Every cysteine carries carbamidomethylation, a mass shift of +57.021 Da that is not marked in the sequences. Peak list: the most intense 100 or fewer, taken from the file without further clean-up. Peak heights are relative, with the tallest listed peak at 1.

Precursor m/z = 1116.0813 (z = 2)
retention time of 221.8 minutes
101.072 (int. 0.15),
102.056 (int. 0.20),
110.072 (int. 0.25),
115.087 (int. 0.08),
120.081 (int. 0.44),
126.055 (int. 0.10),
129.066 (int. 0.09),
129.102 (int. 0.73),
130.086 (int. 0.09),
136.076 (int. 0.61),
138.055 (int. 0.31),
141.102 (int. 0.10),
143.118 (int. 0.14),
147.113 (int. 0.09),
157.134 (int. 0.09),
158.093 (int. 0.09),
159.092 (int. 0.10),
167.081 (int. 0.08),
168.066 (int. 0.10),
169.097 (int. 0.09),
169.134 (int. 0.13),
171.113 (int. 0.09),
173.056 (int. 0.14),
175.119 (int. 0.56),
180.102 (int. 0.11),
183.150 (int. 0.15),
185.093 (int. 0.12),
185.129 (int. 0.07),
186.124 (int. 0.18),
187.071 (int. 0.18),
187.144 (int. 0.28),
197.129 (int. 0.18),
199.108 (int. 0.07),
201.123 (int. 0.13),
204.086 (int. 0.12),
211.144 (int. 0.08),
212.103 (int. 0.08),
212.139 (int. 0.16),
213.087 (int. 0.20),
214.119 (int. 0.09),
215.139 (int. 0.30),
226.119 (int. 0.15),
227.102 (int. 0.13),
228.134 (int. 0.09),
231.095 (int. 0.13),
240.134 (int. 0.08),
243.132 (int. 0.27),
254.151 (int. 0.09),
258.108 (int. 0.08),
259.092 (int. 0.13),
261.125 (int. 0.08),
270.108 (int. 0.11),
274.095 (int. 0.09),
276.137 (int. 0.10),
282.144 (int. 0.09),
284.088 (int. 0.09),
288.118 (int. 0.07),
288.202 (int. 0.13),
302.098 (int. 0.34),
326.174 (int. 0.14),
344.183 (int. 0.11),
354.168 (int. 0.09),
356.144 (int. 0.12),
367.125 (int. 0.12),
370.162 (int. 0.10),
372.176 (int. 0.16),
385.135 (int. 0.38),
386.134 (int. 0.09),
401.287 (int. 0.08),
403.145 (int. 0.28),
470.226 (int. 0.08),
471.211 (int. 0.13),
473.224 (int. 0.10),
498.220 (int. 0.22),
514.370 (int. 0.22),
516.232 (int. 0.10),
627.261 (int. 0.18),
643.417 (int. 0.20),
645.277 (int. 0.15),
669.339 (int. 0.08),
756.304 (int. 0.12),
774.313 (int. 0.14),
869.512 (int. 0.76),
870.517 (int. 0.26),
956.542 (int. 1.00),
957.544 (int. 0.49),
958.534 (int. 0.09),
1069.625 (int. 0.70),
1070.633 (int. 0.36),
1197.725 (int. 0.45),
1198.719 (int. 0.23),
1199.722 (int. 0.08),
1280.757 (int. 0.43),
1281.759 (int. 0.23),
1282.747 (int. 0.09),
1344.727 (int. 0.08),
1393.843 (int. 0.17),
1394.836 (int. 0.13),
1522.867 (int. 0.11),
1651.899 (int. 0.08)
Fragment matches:
956.54  y8
869.51  y7
1069.63  y9
175.12  y1
957.54  y8+i
1197.73  y10
1280.76  y11-CH4SO
385.14  b4-H2O
1070.63  y9+i
302.10  b3
403.15  b4
870.52  y7+i
1281.76  y11-CH4SO+i
1198.72  y10+i
514.37  y4
498.22  b5-H2O
102.06  imm(E)
643.42  y5
627.26  b6-H2O
1393.84  y12-CH4SO
372.18  int. LEE
645.28  b6
774.31  b7
173.06  b2
326.17  int. ETL-H2O
1394.84  y12-CH4SO+i
288.20  y2
756.30  b7-H2O
356.14  int. PEE
344.18  int. ETL
270.11  int. GET-H2O
473.22  int. ETLE
516.23  b5
354.17  int. LEE-H2O
284.09  b3-H2O
386.13  b4-H2O+i
158.09  y1-NH3
1199.72  y10+2i
401.29  y3
288.12  int. GET
Peptide: DGETLEELM[Oxidation]KLSPEELLLR
Match confidence: 99%
Modifications: oxidation on M9
Calculated monoisotopic mass: 2230.1403 Da
Precursor mass error: +3.5 ppm
Source protein: Plastin-3 (PLS3, P13797)

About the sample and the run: Species: Homo sapiens. Experimental condition: strain: HUVEC (primary human umbilical vein endothelial cells); material: endothelial cells; extract: cytoplasmic protein fraction; treatment: untreated control; method: Q Exactive, data-dependent acquisition, label-free. The peptides result from digestion with trypsin. Method used for fragmentation: HCD.